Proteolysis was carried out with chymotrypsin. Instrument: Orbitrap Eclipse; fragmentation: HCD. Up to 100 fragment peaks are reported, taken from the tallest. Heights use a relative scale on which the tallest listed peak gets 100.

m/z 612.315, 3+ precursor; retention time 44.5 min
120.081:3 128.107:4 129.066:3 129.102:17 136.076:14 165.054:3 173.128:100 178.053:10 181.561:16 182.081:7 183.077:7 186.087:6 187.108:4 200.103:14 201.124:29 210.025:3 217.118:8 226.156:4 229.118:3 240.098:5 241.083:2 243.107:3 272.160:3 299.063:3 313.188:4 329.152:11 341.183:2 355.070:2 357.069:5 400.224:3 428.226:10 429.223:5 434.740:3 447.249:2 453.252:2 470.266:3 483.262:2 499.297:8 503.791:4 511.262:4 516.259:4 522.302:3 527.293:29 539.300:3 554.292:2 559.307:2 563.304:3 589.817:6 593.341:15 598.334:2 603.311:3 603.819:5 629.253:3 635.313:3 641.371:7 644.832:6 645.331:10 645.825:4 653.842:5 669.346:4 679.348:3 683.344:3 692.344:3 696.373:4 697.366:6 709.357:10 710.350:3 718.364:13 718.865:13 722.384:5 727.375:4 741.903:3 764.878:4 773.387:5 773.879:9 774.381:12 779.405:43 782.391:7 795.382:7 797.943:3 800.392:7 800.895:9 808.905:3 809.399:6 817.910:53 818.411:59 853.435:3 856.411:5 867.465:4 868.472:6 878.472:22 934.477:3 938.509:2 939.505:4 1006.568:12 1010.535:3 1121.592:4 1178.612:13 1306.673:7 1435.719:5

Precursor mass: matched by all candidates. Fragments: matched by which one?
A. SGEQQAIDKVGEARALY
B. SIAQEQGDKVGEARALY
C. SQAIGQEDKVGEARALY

Answer: B
Counting the matched b and y ions gives 9 for A, 20 for B and 12 for C.

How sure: very strong
Annotated peaks: 136.08 Imm-Y | 173.13 a2+ | 182.08 y1+ | 186.09 int QG | 200.10 int AQ | 201.12 b2+ | 272.16 b3+ | 313.19 int IAQ | 400.22 b4+ | 428.23 int EARA | 503.79 y9++ | 522.30 y4+ | 589.82 y11++ | 593.34 y5+ | 644.83 y12-H2O++ | 645.33 y12-NH3++ | 653.84 y12++ | 709.36 y13-H2O++ | 718.36 y13++ | 718.87 y13++ isotope | 722.38 y6+ | 773.39 y14-H2O++ | 773.88 y14-NH3++ | 774.38 y14-NH3++ isotope | 779.41 y7+ | 782.39 y14++ | 808.91 y15-H2O++ | 809.40 y15-NH3++ | 817.91 y15++ | 818.41 y15++ isotope | 878.47 y8+ | 1006.57 y9+ | 1121.59 y10+ | 1178.61 y11+ | 1306.67 y12+ | 1435.72 y13+